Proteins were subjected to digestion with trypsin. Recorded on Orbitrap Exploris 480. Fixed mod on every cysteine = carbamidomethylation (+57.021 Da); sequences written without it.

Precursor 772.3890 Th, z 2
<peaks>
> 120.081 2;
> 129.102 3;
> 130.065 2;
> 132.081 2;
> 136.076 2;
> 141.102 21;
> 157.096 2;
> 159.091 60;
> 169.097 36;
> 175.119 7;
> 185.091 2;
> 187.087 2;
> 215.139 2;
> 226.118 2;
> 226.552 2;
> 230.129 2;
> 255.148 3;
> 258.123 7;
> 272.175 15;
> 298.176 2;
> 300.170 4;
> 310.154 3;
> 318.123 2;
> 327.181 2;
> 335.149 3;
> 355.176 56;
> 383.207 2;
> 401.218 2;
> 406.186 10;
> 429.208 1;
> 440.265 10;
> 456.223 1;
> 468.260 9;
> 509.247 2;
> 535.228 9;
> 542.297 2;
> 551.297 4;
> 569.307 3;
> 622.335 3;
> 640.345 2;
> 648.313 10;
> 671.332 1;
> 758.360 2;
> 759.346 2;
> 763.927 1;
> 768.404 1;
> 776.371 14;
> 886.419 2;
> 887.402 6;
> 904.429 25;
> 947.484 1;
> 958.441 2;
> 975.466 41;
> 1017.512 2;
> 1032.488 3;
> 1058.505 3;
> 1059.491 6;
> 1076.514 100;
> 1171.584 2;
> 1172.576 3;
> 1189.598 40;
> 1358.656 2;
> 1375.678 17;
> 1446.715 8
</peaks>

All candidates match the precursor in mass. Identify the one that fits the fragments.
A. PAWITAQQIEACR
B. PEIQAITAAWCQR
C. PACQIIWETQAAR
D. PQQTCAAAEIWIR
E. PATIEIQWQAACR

Candidate A. Number of matched b and y ions: 18 for A, 3 for B, 4 for C, 3 for D and 7 for E.

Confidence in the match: confident
Fragment matches:
141.102 → a2
159.091 → immonium W
169.097 → b2
175.119 → y1
215.139 → IT internal
230.129 → AW-CO internal
258.123 → AW internal
272.175 → WI-CO internal
300.170 → WI internal
318.123 → y2-NH3
327.181 → a3
335.149 → y2
355.176 → b3
383.207 → WIT-H2O internal
401.218 → WIT internal
406.186 → y3
429.208 → TAQQ internal
440.265 → a4
468.260 → b4
535.228 → y4
551.297 → b5-H2O
569.307 → b5
622.335 → b6-H2O
640.345 → b6
648.313 → y5
758.360 → y6-H2O
759.346 → y6-NH3
768.404 → b7
776.371 → y6
886.419 → y7-H2O
887.402 → y7-NH3
904.429 → y7
958.441 → y8-NH3
975.466 → y8
1058.505 → y9-H2O
1059.491 → y9-NH3
1076.514 → y9
1171.584 → y10-H2O
1172.576 → y10-NH3
1189.598 → y10
1358.656 → y11-NH3
1375.678 → y11
1446.715 → y12